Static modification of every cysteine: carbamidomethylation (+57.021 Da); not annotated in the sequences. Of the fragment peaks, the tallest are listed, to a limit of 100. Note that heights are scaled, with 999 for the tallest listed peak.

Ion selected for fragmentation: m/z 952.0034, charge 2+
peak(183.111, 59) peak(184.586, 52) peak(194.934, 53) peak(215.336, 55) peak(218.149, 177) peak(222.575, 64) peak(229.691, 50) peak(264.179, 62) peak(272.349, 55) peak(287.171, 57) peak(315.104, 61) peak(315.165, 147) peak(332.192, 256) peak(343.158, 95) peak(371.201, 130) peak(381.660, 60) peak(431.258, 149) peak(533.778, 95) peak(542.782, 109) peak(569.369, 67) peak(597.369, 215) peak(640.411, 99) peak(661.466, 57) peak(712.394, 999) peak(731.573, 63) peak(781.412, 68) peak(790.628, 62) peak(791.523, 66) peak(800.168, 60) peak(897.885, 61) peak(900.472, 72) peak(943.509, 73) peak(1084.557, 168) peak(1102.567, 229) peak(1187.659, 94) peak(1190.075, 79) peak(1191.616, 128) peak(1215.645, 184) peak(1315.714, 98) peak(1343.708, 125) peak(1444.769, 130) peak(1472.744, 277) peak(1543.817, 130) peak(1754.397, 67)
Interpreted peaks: y2 218.15; y3 332.19; y4 431.26; y11 1191.62; b3 371.20; b5 597.37; b6 712.39; b8 900.47; b10 1102.57; b11 1215.65; b12 1343.71; b13 1472.74; y3-NH3 315.17; b7-H2O 781.41; b10-H2O 1084.56; b10-H2O++ 542.78; a5 569.37; a11 1187.66; a12 1315.71; int EVN 343.16
Candidate peptides:
#1 VRDLLN[Deamidated]STTTLQEVNAK, 0.99
PTMs: deamidation on N6
Theoretical neutral mass: 1902.0058 Da
Explained intensity: 69%
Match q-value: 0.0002
Protein match: Asparagine--tRNA ligase (asnC, A5FME6)
Location: 6-22
Protein's organism: Flavobacterium johnsoniae
Neutral mass: 1901.992 Da

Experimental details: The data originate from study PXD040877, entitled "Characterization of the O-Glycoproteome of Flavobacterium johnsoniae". Derived from Flavobacterium johnsoniae UW101. Sample conditions: strain: UW101; material: soluble fraction; extract: SDS-PAGE gel bands, trypsin digest. Protein cleavage by trypsin. The mass spectrometer was Orbitrap Fusion Lumos.